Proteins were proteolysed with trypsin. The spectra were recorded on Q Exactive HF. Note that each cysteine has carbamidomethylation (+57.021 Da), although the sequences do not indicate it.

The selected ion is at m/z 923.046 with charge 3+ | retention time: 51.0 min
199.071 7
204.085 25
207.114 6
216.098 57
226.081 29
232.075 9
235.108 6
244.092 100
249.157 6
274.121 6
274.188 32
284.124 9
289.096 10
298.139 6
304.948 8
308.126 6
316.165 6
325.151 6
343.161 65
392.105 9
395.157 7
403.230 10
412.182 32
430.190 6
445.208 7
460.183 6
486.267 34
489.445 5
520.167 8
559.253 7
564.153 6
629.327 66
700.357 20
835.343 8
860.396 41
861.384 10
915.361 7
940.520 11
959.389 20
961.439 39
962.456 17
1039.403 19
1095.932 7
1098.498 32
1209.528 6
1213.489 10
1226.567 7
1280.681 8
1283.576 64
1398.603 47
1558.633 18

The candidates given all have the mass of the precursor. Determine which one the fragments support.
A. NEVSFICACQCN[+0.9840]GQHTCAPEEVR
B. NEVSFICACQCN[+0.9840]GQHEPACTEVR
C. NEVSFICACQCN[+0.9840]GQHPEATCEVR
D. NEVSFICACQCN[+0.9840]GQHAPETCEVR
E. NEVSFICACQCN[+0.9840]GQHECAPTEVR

The answer is A, NEVSFICACQCN[+0.9840]GQHTCAPEEVR.

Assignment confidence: firm, 99%
Assigned peaks: 274.188 [y(2)], 403.230 [y(3)], 629.327 [y(5)], 700.357 [y(6)], 860.396 [y(7)], 961.439 [y(8)], 1098.498 [y(9)], 1226.567 [y(10)], 1283.576 [y(11)], 1398.603 [y(12)], 1558.633 [y(13)], 959.389 [y(16)++], 1039.403 [y(17)++], 1095.932 [y(18)++], 244.092 [b(2)], 343.161 [b(3)], 430.190 [b(4)], 1209.528 [y(10)-NH3], 835.343 [y(14)-NH3++], 915.361 [y(15)-NH3++], 226.081 [b(2)-H2O], 325.151 [b(3)-H2O], 412.182 [b(4)-H2O], 559.253 [b(5)-H2O], 216.098 [a(2)], 207.114 [int SF-CO], 232.075 [int CA], 235.108 [int SF], 274.121 [int IC], 289.096 [int CQ], 298.139 [int APE], 392.105 [int CAC], 520.167 [int CACQ], 564.153 [int CQCN[+0.9840]]